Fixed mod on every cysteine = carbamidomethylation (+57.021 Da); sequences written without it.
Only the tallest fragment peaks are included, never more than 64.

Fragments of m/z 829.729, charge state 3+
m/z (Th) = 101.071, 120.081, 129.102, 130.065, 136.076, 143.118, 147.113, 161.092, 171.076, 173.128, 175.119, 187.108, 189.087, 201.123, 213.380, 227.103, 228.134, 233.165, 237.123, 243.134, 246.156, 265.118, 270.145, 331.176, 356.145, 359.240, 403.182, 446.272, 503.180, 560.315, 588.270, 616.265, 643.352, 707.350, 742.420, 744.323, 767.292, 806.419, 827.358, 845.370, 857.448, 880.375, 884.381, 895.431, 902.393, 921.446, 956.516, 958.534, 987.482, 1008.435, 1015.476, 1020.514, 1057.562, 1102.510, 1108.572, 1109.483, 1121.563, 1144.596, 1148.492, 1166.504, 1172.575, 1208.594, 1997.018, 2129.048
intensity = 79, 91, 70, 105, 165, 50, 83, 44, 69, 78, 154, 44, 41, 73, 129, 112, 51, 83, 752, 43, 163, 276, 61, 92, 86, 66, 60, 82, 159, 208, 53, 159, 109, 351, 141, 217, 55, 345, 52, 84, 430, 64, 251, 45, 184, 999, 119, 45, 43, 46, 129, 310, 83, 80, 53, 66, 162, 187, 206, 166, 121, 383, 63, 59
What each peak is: 175.12 [y1], 246.16 [y2], 359.24 [y3], 446.27 [y4], 560.32 [y5], 707.35 [y6], 806.42 [y7], 921.45 [y8], 1020.51 [y9], 1121.56 [y10], 1208.59 [y11], 265.12 [b2], 767.29 [b6], 880.38 [b7], 1008.44 [b8], 1109.48 [b9], 1166.50 [b10], 643.35 [y6-CH4SO], 742.42 [y7-CH4SO], 857.45 [y8-CH4SO], 956.52 [y9-CH4SO], 1057.56 [y10-CH4SO], 1144.60 [y11-CH4SO], 1102.51 [b10-CH4SO], 1148.49 [b10-H2O], 237.12 [a2], 161.09 [int(ST-CO)], 171.08 [int(ST-H2O)], 173.13 [int(IS-CO)], 189.09 [int(ST)], 201.12 [int(IS)], 227.10 [int(PE)], 356.15 [int(PEE)], 403.18 [int(STVD)], 503.18 [int(PEEM[+15.9949])], 616.27 [int(PEEM[+15.9949]I)], 744.32 [int(PEEM[+15.9949]IQ)], 101.07 [immonium Q], 136.08 [immonium Y]
Proposed peptide: TYPEEM[+15.9949]IQTGISTVDVM[+15.9949]NSIAR (very strong, 99%)
Modified residues: oxidation on M6 and oxidation on M17; Calculated mass: 2486.1669 Da; Intensity explained: 78%; Cleavages seen: 17 of 21

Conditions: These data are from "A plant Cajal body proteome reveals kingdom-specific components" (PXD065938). Origin (species): Nicotiana benthamiana. Recorded for this sample: material: leaf; extract: streptavidin-enriched biotinylated proteins; treatment: biotin labelling; method: Q Exactive HF, top7; pooled peak list. The peptides come from proteins digested with trypsin. Peaks come from MaxQuant's processed lists, in which most multiply charged fragments are given as 1+.